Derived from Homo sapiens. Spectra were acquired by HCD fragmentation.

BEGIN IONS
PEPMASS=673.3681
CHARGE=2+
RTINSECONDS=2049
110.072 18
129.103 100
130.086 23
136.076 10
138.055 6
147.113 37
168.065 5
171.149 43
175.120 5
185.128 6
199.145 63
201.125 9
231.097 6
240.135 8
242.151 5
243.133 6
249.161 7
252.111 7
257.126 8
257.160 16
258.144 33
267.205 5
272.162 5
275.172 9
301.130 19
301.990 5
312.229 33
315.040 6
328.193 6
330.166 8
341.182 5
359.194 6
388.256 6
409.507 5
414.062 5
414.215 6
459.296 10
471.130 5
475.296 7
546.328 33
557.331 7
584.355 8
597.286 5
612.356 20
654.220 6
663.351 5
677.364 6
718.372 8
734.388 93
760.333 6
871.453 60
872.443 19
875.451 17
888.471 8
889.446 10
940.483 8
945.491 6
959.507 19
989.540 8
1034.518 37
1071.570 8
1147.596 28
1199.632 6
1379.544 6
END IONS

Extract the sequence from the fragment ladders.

The precursor sits at m/z 673.3681 with charge 2+, so the neutral mass is 1344.722 Da.

The y series goes from the C-terminus, and its starting value is water plus a proton (19.018):
y1 147.113: +128.095 = K
y2 275.172: +128.059 = Q
y3 388.256: +113.084 = L/I
y4 459.296: +71.040 = A
y5 546.328: +87.032 = S
y6 677.364: +131.036 = M
y7 734.388: +57.024 = G
y8 871.453: +137.065 = H
y9 1034.518: +163.065 = Y
y10 1147.596: +113.078 = L/I
From the final y ion to the full peptide (MH+): 198.13 = tentatively V + V

b fragments, read from the N-terminus, starting with one proton (1.007):
b2 199.145: +198.138 = tentatively V + V
b3 312.229: +113.084 = L/I
b4 475.296: +163.067 = Y
b5 612.356: +137.060 = H
b? 1071.570: +459.214 = a gap (residues unknown)
b? 1199.632: +128.062 = Q
How far from the last b ion to MH+ minus water? 128.09 = K

The steps fix <198.138>LYHGMSALQK, where a mass stands for residues that they leave open. L stands for leucine or isoleucine, which have the same mass.

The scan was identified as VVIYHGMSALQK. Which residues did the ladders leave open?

Gap 198.138 -> VV (198.137)
The whole peptide comes to 1344.722 Da, against 1344.722 measured.

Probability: 0.99
Matched peaks:
  147.113 y1 +K
  275.172 y2 +Q
  388.256 y3 +L
  459.296 y4 +A
  546.328 y5 +S
  677.364 y6 +M
  734.388 y7 +G
  871.453 y8 +H
  1034.518 y9 +Y
  1147.596 y10 +I
  199.145 b2 +VV
  312.229 b3 +I
  475.296 b4 +Y
  612.356 b5 +H
  1071.570 b10
  1199.632 b11 +Q
  129.103 y1-H2O
  130.086 y1-NH3
  257.160 y2-H2O
  258.144 y2-NH3
  940.483 b9-H2O
  171.149 a2
  584.355 a5
  185.128 internal AL
  242.151 internal LQ
  272.162 internal SAL
  301.130 internal YH
  414.215 internal IYH
  110.072 H immonium
  136.076 Y immonium